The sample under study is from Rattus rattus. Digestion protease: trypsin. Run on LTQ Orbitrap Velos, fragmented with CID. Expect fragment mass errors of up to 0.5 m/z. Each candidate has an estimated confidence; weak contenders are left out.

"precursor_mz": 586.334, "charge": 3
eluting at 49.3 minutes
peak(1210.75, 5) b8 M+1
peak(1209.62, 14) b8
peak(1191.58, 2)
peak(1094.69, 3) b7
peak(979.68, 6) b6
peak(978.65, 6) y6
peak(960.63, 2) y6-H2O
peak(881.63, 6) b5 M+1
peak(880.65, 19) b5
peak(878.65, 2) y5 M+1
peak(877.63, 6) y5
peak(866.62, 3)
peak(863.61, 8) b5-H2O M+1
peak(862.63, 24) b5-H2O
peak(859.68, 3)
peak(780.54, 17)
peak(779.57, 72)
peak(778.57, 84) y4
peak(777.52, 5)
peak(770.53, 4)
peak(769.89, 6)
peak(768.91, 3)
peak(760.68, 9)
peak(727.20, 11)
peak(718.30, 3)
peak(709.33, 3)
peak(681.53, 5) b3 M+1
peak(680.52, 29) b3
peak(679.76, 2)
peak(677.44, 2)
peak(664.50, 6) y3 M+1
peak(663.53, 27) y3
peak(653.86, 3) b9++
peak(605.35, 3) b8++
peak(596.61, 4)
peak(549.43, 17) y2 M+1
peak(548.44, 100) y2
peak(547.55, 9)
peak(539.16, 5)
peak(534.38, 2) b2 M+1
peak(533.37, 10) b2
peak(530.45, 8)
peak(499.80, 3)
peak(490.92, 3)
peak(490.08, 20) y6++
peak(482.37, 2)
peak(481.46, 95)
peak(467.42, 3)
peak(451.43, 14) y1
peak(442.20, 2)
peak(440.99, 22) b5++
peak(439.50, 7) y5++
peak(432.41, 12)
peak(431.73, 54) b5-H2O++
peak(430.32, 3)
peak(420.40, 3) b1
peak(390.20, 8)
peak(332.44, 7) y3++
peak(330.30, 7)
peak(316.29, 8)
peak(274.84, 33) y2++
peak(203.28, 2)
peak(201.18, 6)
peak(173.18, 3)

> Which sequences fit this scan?
(+304.21)-DLFVTVDDPK(+304.21) (prob. 99%)

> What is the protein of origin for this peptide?
Sorting nexin-30 (Snx30, A0A0G2JUF2, Rattus norvegicus), residues 90 to 99.

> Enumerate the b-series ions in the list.
b1, b2, b3, b5, b6, b7, b8 and b9.

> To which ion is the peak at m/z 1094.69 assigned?
What appears at m/z 1094.69 is b7, namely the first 7 residues (DLFVTVD), charge 1+.

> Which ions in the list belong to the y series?
y1, y2, y3, y4, y5 and y6.